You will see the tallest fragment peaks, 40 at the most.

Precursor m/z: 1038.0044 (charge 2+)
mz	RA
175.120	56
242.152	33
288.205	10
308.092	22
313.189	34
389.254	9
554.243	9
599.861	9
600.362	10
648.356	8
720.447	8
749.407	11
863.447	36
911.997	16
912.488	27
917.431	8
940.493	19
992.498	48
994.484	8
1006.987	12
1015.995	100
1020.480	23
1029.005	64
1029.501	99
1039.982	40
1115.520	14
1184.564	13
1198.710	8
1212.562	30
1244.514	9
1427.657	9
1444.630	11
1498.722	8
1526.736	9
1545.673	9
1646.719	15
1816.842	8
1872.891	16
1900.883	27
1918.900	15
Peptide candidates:
- LQAVTTSLSC(+57.02)ENTVC(+57.02)TLR plus a sodium ion in place of a proton (+21.982 Da), site not determined	high
Organism: Ixodes scapularis
Assigned peaks: 1029.501 -> precursor-H2O^2 isotope, 1029.005 -> precursor-H2O^2, 175.120 -> y1, 863.447 -> y7, 313.189 -> b3, 242.152 -> b2, 1212.562 -> b11, 1900.883 -> b17, 1872.891 -> a17, 1646.719 -> y14-NH3, 1184.564 -> a11, 749.407 -> y6, 1444.630 -> y12-NH3, 288.205 -> y2, 389.254 -> y3, 1244.514 -> y10-NH3, 1427.657 -> b13, 1526.736 -> b14, 1545.673 -> y13-NH3, 648.356 -> y5, 1498.722 -> a14, 917.431 -> y16^2, 1816.842 -> y16-NH3

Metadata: Species listed for the study: Ixodes scapularis and Oryctolagus cuniculus. Sample details: extract: urea protein extract, trypsin digest. The protein sample was treated with trypsin for digestion. Acquired on Q Exactive HF.